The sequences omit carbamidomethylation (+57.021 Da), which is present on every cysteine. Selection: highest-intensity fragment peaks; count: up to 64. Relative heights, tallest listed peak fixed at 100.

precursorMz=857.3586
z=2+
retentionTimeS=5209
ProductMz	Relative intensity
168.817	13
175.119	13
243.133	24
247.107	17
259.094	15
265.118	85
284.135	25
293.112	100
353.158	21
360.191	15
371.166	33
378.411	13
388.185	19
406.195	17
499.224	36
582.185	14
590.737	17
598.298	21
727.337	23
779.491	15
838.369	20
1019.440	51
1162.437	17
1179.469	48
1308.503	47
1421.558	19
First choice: EYIECYEEVQSHQ
Confidence in the match: 0.99
Could also be: nothing close
Modified residues: only the fixed ones
Molecular formula: C73H104N18O28S
Precursor error: +2.2 ppm
Share of listed intensity explained: 81%
Cleavages seen: 9 of 12
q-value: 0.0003
Protein's organism: Aquifex aeolicus
Residues whose order the peaks leave open: E1-Y2, Y6-E7, H12-Q13
What each peak is: 243.133 = internal-IE | 265.118 = a2+ | 284.135 = y2+ | 293.112 = b2+ | 353.158 = y3-H2O+ | 371.166 = y3+ | 388.185 = b3-H2O+ | 406.195 = b3+ | 499.224 = y4+ | 582.185 = internal-ECYE | 598.298 = y5+ | 727.337 = y6+ | 838.369 = y7-H2O+ | 1019.440 = y8+ | 1162.437 = y9-NH3+ | 1179.469 = y9+ | 1308.503 = y10+

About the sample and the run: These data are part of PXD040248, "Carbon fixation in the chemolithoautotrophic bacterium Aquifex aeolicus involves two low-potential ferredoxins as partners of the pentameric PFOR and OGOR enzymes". Sample source (organism): Aquifex aeolicus. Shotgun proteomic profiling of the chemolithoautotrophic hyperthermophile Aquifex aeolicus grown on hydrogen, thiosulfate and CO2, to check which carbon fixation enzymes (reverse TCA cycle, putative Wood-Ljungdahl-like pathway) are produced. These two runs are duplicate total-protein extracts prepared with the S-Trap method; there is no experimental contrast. Digestion was done with trypsin. Fragmentation was carried out by HCD, with Q Exactive as the instrument.